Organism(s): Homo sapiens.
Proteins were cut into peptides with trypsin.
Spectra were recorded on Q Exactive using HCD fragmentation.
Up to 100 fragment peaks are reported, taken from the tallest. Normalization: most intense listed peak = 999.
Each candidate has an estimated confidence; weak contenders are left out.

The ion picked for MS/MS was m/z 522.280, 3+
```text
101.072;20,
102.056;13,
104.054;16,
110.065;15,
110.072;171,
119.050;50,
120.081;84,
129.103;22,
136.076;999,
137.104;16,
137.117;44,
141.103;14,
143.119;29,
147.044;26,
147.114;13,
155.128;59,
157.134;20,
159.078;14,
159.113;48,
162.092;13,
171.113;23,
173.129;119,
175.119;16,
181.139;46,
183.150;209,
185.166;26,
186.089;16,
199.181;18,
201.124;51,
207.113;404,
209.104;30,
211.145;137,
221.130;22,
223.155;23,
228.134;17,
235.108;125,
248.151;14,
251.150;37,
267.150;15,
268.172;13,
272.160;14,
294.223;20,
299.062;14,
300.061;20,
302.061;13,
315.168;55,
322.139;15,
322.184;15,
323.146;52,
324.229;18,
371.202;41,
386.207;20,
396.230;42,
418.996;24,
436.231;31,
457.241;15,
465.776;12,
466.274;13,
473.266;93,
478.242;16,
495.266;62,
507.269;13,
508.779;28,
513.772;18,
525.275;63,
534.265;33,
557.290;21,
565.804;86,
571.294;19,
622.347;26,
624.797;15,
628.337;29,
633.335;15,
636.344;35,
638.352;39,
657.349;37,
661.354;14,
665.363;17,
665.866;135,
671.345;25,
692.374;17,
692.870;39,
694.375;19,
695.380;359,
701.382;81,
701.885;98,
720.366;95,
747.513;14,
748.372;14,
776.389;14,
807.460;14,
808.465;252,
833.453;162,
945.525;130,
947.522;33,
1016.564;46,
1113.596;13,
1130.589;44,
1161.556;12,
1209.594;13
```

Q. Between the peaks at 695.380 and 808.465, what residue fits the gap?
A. For a gap of 113.085, the match is leucine or isoleucine (L/I), with residue mass 113.084.

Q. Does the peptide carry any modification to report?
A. Yes, report a heavy SILAC label on R14.

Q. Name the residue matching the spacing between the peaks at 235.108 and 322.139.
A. Taking the difference yields 87.031, in agreement with serine (S), residue mass 87.032.

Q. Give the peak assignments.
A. imm. Y 136.076; a2 207.113; y6 695.380; y7 808.465; imm. H 110.072; y12^2 665.866; y8 945.525; b2 235.108; internal SI-28 173.129; y13^2 iso1 701.885; y8^2 473.266; y10^2 565.804; y13^2 701.382; y4 525.275; internal SIN 315.168; internal NAH 323.146; internal SI 201.124; y1 181.139; y9 1016.564; y10 1130.589; y3 396.230; y5 638.352; y13-17^2 692.870; internal HL 251.150; y12-17^2 657.349; internal INAH 436.231; internal AH 209.104; internal LG-28 143.119; y9^2 508.779; y11^2 622.347; internal HL-28 223.155; internal LG 171.113; y10-17^2 557.290; imm. Q 101.072; internal ASIN 386.207; y13-18^2 692.374; internal IN 228.134; internal NA 186.089; b3 322.139; internal ASI 272.160; internal AS 159.078; y2 268.172; y4-18 507.269; imm. E 102.056

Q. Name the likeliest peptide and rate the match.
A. YASINAHLGIEQSR[Label:13C(6)] (prob. 0.99)